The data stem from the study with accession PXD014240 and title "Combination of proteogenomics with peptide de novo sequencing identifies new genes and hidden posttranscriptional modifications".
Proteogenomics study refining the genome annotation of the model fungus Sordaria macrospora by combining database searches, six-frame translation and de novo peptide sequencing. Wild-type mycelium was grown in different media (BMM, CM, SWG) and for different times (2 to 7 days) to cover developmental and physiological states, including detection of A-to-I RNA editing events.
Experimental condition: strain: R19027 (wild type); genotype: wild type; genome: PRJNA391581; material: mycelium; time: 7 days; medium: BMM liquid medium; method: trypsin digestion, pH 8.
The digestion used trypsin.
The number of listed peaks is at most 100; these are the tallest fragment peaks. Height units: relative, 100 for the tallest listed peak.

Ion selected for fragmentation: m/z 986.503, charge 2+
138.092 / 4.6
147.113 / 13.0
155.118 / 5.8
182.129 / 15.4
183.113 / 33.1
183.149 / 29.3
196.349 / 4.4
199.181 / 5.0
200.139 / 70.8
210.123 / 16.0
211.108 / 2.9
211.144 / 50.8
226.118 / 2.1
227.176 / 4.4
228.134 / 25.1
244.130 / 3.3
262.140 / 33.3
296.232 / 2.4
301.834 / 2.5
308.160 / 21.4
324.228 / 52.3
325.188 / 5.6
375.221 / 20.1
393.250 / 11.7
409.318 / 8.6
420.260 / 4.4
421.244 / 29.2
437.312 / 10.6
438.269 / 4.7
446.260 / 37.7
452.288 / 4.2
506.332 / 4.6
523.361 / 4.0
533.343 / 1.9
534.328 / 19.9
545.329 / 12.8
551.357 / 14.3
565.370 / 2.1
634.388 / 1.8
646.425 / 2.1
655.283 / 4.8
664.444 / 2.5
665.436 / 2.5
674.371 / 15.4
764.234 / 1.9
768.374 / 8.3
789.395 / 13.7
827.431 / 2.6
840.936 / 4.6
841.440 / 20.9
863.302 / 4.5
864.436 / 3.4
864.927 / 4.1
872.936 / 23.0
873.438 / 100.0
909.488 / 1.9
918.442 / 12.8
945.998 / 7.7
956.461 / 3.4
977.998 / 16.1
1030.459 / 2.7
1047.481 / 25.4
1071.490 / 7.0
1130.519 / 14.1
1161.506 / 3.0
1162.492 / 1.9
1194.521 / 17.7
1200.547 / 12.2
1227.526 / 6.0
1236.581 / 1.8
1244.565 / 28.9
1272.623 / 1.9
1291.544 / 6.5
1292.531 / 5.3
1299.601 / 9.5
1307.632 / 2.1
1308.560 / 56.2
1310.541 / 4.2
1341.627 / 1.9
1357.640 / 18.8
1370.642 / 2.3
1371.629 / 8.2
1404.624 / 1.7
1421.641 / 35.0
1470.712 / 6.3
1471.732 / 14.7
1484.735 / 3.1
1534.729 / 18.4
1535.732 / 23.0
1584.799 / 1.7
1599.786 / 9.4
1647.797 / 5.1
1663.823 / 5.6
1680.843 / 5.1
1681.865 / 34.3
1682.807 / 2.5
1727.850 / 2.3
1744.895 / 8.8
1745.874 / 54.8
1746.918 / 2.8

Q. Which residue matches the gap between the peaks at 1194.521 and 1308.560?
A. Gap: 114.039 | Match: asparagine (N) | Residue mass: 114.043

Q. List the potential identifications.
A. QVPLLLNM[Oxidation]EEDEVALDK
Confidence: near certain

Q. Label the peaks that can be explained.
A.
| m/z | ion |
|---|---|
| 147.113 | y1 |
| 183.149 | internal PL-CO |
| 199.181 | internal LL-CO |
| 200.139 | a2 |
| 210.123 | b2-H2O |
| 211.108 | b2-NH3 |
| 211.144 | internal PL |
| 227.176 | internal LL |
| 228.134 | b2 |
| 244.130 | y2-H2O |
| 262.140 | y2 |
| 308.160 | b3-NH3 |
| 324.228 | internal PLL |
| 325.188 | b3 |
| 375.221 | y3 |
| 420.260 | b4-H2O |
| 421.244 | b4-NH3 |
| 437.312 | internal PLLL |
| 438.269 | b4 |
| 446.260 | y4 |
| 523.361 | a5 |
| 533.343 | b5-H2O |
| 534.328 | b5-NH3 |
| 545.329 | y5 |
| 551.357 | b5 |
| 646.425 | b6-H2O |
| 664.444 | b6 |
| 674.371 | y6 |
| 789.395 | y7 |
| 840.936 | y15-CH4SO(2+) |
| 872.936 | y15(2+) |
| 918.442 | y8 |
| 1030.459 | y9-NH3 |
| 1047.481 | y9 |
| 1130.519 | y10-CH4SO |
| 1194.521 | y10 |
| 1244.565 | y11-CH4SO |
| 1291.544 | y11-NH3 |
| 1308.560 | y11 |
| 1357.640 | y12-CH4SO |
| 1404.624 | y12-NH3 |
| 1421.641 | y12 |
| 1534.729 | y13 |
| 1535.732 | y13 M+1 |
| 1647.797 | y14 |
| 1727.850 | y15-NH3 |

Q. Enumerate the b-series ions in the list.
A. b2, b3, b4, b5 and b6.

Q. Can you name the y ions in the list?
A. y1, y2, y3, y4, y5, y6, y7, y8, y9, y10, y11, y12, y13, y14 and y15.